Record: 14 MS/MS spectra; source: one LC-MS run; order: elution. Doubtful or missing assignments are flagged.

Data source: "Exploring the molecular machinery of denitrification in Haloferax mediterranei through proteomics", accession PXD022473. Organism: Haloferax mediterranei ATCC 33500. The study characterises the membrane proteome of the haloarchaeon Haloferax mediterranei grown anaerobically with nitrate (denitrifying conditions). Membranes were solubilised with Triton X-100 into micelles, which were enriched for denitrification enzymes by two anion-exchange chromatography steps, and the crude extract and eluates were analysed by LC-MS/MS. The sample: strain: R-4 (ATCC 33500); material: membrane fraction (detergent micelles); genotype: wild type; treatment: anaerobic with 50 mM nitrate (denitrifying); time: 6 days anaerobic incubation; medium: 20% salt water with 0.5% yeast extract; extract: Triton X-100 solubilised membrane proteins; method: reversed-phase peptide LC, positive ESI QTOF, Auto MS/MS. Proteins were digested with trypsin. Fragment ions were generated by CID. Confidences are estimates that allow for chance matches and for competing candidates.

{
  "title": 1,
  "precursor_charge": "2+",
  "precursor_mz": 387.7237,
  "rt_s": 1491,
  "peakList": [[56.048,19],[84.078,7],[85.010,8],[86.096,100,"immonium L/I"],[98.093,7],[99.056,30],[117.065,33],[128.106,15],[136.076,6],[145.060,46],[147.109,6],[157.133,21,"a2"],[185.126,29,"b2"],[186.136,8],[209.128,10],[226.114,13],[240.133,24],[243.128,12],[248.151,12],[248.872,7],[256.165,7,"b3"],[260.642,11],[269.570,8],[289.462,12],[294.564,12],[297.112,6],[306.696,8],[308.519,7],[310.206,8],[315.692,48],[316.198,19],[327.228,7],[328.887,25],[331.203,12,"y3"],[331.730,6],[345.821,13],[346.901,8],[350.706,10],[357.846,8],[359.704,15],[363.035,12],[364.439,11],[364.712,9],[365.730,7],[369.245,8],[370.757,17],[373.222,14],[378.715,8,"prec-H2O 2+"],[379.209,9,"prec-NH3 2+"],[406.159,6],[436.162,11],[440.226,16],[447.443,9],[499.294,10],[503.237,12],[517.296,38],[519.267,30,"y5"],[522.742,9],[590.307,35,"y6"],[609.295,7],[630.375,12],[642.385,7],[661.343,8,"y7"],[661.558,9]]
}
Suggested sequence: IAAGMVGR, probability 0.25

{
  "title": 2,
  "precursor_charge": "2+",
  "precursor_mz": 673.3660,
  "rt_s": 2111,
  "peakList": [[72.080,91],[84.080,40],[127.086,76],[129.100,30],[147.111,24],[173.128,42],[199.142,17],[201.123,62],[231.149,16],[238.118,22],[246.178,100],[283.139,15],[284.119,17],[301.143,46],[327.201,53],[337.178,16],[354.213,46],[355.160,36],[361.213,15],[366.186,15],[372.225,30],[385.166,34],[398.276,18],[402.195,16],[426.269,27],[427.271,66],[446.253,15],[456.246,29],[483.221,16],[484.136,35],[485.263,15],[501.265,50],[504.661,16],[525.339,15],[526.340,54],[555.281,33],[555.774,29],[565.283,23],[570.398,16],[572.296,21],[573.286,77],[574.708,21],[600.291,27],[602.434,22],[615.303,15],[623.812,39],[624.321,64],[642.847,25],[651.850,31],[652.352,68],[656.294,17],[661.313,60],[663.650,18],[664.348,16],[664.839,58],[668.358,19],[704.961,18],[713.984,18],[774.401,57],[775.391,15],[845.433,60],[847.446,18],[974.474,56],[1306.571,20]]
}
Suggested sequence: unknown

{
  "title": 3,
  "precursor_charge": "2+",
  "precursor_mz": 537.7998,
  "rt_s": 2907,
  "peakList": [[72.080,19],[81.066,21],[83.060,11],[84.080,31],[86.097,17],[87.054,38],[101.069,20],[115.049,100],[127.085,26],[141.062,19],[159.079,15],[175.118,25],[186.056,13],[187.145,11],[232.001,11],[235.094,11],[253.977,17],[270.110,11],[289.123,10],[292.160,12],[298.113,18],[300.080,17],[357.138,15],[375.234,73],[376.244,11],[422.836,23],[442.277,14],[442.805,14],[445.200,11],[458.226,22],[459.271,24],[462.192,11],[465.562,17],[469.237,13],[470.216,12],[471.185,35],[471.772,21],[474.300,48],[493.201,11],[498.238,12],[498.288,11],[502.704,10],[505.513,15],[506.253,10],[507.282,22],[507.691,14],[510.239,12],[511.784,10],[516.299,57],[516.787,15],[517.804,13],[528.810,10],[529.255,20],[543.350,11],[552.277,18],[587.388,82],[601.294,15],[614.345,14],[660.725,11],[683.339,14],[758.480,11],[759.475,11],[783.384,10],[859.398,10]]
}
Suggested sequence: not identified

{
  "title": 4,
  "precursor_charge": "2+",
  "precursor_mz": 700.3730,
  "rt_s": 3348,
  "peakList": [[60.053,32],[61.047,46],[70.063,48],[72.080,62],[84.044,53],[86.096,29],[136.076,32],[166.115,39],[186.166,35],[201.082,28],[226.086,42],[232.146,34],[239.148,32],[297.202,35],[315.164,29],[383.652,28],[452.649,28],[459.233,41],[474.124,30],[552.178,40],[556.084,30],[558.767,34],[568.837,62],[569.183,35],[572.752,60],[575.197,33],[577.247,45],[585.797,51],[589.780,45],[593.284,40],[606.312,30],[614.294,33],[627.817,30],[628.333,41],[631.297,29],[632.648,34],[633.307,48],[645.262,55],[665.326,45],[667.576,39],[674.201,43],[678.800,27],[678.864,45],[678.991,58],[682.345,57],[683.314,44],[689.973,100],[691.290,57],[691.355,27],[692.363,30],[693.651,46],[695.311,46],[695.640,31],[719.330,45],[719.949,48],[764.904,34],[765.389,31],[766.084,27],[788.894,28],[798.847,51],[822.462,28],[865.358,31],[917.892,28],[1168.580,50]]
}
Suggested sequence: unassigned

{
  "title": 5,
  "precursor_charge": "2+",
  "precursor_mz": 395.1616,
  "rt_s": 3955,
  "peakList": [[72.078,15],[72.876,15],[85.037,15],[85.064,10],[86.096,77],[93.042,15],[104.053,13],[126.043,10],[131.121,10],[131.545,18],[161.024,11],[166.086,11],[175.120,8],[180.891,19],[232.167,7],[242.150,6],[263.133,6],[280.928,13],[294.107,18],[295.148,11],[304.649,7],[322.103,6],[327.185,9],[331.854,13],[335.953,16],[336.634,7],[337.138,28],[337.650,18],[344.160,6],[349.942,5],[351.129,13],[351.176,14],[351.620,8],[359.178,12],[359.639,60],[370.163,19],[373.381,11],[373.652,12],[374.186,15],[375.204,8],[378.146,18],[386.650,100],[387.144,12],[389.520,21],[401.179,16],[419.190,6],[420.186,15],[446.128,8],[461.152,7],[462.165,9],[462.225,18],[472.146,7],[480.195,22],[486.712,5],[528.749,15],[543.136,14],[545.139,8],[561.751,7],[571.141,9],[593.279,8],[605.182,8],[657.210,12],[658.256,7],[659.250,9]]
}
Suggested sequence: unknown

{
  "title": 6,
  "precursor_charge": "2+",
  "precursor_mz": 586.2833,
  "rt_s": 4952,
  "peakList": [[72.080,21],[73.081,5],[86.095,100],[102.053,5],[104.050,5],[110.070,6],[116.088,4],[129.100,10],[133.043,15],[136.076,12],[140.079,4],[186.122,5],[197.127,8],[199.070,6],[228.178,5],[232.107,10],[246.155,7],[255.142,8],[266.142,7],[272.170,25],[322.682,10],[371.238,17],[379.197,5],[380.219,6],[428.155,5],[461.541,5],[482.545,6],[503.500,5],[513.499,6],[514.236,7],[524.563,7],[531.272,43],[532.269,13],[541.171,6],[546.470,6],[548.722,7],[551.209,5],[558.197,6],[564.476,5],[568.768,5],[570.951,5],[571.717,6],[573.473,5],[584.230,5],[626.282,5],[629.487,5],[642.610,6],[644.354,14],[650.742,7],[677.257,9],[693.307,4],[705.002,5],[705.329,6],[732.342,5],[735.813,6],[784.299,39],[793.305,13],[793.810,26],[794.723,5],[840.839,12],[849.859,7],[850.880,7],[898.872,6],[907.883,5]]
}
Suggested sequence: unknown

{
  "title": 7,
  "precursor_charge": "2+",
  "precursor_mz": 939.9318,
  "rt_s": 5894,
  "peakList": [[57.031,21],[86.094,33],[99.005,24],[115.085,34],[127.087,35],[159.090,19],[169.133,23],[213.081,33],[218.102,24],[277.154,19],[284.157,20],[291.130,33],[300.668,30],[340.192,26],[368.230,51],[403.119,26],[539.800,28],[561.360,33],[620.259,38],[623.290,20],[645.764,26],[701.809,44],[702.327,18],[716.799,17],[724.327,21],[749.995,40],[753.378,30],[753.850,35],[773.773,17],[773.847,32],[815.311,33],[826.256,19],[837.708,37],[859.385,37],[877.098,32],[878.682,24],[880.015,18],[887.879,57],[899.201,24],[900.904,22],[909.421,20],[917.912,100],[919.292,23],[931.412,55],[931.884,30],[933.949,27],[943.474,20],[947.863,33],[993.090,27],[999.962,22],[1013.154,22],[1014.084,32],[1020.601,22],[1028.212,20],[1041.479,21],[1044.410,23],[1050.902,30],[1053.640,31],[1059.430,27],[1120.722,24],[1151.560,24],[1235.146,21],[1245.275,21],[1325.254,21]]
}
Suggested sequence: no confident match

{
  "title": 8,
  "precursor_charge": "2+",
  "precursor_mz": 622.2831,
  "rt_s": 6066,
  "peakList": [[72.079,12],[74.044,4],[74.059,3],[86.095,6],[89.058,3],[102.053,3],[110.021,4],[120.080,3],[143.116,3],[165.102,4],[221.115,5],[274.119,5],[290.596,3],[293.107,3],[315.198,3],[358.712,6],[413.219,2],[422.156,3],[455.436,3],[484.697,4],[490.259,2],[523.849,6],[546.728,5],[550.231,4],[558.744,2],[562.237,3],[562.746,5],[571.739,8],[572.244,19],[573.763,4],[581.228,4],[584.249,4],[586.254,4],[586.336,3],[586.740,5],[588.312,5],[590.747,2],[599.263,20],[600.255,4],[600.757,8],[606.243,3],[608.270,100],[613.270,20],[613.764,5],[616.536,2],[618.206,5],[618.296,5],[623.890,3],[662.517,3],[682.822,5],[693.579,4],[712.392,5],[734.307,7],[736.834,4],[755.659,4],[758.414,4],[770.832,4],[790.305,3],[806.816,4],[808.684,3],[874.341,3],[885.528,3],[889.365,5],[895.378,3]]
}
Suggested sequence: unassigned

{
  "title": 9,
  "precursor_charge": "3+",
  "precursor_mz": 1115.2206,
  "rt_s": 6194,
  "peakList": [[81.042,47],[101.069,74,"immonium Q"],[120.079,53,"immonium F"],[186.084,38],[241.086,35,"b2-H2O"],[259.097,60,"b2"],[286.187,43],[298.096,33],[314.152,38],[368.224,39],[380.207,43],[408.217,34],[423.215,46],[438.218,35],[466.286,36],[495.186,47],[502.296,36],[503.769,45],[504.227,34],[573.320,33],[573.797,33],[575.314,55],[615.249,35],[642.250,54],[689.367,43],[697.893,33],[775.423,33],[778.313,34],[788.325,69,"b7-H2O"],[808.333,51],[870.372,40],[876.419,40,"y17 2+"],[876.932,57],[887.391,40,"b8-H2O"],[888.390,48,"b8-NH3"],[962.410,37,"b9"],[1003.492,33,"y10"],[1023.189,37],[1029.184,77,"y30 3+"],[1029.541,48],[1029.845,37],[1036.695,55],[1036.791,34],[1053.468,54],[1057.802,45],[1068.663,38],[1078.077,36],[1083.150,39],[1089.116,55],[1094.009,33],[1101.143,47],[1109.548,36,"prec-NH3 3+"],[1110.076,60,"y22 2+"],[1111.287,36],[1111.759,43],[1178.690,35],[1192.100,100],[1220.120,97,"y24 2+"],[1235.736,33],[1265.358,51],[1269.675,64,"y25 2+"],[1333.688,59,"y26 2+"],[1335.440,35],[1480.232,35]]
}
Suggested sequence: EEQGSFQVGYLAGLLTTQEFAAGAGETTPDKK, probability 0.90
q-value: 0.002

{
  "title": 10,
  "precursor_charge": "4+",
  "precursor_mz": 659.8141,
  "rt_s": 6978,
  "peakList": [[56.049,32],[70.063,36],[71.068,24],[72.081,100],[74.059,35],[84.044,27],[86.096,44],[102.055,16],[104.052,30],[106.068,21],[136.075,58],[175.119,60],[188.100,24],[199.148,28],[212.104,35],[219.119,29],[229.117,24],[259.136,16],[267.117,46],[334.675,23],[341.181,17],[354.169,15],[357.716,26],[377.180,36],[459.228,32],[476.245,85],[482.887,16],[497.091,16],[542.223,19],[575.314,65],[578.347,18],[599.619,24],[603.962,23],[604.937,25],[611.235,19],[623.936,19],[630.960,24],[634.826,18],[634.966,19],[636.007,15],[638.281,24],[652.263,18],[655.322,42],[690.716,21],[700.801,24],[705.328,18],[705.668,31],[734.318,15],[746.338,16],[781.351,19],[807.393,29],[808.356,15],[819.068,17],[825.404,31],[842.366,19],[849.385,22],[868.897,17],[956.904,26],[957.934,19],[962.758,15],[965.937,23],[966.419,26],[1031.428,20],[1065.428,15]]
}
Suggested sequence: unknown

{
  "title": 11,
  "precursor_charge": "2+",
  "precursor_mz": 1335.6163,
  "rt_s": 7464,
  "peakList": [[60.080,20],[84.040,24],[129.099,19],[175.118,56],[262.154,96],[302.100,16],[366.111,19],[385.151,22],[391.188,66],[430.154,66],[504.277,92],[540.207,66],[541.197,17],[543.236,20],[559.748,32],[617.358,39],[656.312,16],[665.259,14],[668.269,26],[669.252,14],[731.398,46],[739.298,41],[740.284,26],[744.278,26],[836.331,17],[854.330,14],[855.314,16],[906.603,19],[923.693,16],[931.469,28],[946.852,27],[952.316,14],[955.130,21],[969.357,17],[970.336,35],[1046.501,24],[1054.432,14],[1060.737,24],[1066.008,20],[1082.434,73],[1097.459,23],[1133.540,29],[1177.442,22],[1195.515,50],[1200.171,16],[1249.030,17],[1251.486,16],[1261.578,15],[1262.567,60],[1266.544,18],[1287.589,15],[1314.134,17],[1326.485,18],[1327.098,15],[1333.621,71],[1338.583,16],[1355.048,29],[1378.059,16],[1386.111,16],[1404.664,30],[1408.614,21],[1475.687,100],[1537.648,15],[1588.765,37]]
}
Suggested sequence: no reliable match

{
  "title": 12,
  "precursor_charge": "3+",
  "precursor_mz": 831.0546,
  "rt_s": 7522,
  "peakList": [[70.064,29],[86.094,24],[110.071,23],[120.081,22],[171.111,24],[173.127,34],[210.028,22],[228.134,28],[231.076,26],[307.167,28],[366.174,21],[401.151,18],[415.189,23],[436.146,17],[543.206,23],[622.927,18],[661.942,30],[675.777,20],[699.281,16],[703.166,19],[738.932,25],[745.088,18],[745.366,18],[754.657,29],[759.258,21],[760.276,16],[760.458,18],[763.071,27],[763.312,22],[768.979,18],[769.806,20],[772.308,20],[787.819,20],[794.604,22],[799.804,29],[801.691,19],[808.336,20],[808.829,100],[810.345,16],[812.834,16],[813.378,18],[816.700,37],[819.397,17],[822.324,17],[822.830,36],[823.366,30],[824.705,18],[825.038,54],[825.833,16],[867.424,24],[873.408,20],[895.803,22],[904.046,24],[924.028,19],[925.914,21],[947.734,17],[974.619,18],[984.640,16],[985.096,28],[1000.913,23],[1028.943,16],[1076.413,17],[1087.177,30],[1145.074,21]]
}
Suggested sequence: no reliable match

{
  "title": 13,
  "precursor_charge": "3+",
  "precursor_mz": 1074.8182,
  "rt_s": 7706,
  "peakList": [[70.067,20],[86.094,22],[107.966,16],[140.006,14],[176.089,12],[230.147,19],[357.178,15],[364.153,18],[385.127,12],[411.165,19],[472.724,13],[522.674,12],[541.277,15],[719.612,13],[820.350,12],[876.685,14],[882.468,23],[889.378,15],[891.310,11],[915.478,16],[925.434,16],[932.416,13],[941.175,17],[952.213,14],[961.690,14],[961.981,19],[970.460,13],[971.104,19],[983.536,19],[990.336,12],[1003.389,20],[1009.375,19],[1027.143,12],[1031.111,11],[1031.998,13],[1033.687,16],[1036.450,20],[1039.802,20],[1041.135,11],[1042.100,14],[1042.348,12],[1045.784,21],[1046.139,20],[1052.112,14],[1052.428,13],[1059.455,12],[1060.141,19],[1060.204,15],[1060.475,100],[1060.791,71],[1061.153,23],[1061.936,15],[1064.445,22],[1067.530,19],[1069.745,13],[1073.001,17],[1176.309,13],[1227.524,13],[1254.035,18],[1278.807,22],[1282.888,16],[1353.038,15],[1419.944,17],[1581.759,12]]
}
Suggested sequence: unassigned

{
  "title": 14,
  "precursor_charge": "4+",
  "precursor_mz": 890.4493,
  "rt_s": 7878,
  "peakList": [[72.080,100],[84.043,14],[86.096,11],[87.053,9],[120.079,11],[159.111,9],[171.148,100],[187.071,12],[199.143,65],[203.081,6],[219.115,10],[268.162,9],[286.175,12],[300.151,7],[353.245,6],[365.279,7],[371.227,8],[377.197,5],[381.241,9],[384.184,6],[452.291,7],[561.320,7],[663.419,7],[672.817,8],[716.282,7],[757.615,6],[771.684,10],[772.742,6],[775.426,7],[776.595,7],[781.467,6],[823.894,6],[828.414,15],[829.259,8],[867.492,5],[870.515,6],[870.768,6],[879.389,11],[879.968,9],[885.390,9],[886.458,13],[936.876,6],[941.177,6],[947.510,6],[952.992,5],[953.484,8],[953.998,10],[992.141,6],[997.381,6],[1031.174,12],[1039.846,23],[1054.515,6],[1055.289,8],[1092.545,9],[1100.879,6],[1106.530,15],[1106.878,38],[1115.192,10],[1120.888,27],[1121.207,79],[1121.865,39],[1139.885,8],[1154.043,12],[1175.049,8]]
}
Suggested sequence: no peptide assigned